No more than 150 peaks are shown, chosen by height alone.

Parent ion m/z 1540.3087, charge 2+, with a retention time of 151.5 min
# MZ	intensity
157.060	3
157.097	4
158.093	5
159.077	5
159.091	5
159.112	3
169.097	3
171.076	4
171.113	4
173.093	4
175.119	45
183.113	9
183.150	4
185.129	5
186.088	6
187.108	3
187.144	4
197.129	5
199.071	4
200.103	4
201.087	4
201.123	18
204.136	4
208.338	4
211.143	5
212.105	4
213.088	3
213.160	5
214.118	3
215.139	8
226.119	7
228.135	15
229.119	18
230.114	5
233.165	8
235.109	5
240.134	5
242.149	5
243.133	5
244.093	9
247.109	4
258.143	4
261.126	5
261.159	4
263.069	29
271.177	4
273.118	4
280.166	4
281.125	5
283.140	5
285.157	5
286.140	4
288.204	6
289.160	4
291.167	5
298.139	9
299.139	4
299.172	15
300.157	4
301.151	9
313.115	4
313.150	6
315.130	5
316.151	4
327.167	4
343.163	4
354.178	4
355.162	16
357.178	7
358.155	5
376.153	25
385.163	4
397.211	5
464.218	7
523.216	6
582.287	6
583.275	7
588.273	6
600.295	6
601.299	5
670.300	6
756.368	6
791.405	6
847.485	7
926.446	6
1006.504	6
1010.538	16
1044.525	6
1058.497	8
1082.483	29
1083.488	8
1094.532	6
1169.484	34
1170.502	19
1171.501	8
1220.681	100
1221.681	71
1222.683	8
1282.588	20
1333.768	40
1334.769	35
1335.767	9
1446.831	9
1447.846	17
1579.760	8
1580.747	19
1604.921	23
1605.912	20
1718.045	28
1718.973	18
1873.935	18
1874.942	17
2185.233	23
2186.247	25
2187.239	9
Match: DM[Oxidation]IFEQDPEQILSAILPLYFNGQILR
Estimated confidence: fairly high
Mods: oxidation on M2; Formula: C141H219N33O42S; Theoretical neutral mass: 3078.5736 Da; Bond coverage: 12 of 25
Identified fragments: y10 (1220.681) | y10 isotope (1221.681) | y1 (175.119) | y11 (1333.768) | y11 isotope (1334.769) | b2 (263.069) | b3 (376.153) | y19 isotope (2186.247) | y14 (1604.921) | y19 (2185.233) | y14 isotope (1605.912) | y8 (1010.538) | int(PEQ) (355.162) | int(GQI) (299.172) | y12 (1446.831) | y19 2nd isotope (2187.239) | y11 2nd isotope (1335.767) | y10 2nd isotope (1222.683) | y7 (847.485) | y2 (288.204) | b4 (523.216) | y1-NH3 (158.093) | y2-NH3 (271.177) | b2-CH4SO (199.071)

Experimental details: For digestion, trypsin was used. Acquisition instrument: Q Exactive.